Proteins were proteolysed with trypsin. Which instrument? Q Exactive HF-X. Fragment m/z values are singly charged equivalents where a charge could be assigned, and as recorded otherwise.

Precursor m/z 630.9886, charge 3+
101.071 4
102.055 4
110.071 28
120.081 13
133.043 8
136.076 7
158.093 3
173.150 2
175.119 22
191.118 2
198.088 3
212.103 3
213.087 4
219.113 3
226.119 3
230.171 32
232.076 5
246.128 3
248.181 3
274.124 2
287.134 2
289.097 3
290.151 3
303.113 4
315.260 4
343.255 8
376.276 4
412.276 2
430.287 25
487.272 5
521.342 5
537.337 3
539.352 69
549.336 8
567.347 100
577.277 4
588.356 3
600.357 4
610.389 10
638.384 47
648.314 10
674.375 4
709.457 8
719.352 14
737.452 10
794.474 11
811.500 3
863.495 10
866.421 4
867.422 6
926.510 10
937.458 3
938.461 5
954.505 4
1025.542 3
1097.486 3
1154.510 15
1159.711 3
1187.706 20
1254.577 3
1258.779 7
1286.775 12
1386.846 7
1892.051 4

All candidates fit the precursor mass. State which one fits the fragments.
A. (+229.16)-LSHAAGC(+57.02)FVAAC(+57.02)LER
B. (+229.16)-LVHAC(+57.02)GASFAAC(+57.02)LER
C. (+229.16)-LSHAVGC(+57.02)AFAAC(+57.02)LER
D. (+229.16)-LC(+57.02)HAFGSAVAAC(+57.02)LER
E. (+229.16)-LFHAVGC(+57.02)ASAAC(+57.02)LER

Answer: C
Count the b and y ions that match: 8 for A, 7 for B, 16 for C, 5 for D and 5 for E.

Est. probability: 99%
Peak assignments:
175.119 y1
577.277 y4
648.314 y5
719.352 y6
866.421 y7
937.458 y8
1097.486 y9
1154.510 y10
343.255 b1
430.287 b2
567.347 b3
638.384 b4
737.452 b5
794.474 b6
954.505 b7
1025.542 b8
158.093 y1-NH3
287.134 y2-NH3
412.276 b2-H2O
549.336 b3-H2O
315.260 a1
539.352 a3
610.389 a4
709.457 a5
926.510 a7
191.118 internal AF-CO
219.113 internal AF
232.076 internal C(+57.02)A
246.128 internal C(+57.02)L-CO
274.124 internal C(+57.02)L
289.097 internal GC(+57.02)A
290.151 internal AFA
303.113 internal AAC(+57.02)
102.055 imm E
110.071 imm H
120.081 imm F
133.043 imm C(cam)
230.171 whole tag